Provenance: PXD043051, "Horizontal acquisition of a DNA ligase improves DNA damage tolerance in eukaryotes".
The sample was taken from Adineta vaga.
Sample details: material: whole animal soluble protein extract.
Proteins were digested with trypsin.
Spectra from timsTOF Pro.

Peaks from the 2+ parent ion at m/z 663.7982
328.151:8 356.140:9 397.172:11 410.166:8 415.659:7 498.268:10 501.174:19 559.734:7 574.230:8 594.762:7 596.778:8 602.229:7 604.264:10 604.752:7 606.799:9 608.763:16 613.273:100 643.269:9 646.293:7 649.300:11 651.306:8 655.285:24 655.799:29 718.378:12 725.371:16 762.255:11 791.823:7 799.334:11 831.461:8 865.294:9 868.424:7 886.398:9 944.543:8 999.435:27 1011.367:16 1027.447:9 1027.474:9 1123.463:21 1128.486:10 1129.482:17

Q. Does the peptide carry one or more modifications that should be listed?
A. Yes. Modification(s): carbamidomethylation on C5 and carbamidomethylation on C6.

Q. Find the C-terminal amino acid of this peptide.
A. That is lysine (K).

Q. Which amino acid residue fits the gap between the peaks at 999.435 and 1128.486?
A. The gap is 129.051, which matches glutamate (E), residue mass 129.043.

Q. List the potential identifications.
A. TPENC(+57.02)C(+57.02)TFIGK (high, 99%)

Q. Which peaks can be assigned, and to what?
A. [(613.273, "y10++"), (999.435, "y8"), (655.285, "p-NH3++"), (1123.463, "b9"), (501.174, "internal-PENC(+57.02)"), (725.371, "y6"), (762.255, "b6"), (604.264, "y10-H2O++"), (1128.486, "y9"), (328.151, "b3"), (574.230, "a5"), (604.752, "y10-NH3++"), (602.229, "b5")]

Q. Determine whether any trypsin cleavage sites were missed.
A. Count: 0.

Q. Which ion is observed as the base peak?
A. Assignment for m/z 613.273: y10++, i.e. the last 10 residues (PENCCTFIGK), charge 2+.

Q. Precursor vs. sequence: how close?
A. A theoretical m/z of 663.7945 puts the error at +5.6 ppm.